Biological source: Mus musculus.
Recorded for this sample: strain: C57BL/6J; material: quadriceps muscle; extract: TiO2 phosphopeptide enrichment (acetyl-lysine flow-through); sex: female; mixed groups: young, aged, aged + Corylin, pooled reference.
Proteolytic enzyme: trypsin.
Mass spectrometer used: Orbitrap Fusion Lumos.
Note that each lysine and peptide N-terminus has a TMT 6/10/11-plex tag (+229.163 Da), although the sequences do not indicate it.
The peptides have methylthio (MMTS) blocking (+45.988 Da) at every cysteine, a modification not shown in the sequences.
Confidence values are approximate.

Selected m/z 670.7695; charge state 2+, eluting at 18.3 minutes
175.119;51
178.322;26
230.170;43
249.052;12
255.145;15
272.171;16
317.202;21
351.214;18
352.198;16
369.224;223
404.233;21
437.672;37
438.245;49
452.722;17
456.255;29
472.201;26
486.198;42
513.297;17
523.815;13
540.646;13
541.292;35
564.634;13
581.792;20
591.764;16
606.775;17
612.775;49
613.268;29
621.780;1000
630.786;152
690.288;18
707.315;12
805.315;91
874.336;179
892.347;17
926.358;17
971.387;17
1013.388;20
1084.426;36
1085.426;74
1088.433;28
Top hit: SSHCDS[Phospho]PPR
Probability correct: 0.99
Theoretical neutral mass: 1339.5253 Da; Backbone bonds with an ion: 8 of 8; Taxon: Mus musculus; Precursor neutral mass: 1339.524 Da; Residues the ladder does not order: none
Peaks accounted for:
ion	m/z
y1	175.119
y2	272.171
y3	369.224
b1	317.202
b2	404.233
b3	541.292
b4	690.288
b5	805.315
y2-NH3	255.145
y3-H2O	351.214
y3-NH3	352.198
y4-H3PO4	438.245
y8-H3PO4	926.358
b6-H3PO4	874.336
b6-H3PO4^2+	437.672
b7-H3PO4	971.387
b7-H3PO4^2+	486.198
a3	513.297
p-H3PO4^2+	621.780
tag ion	230.170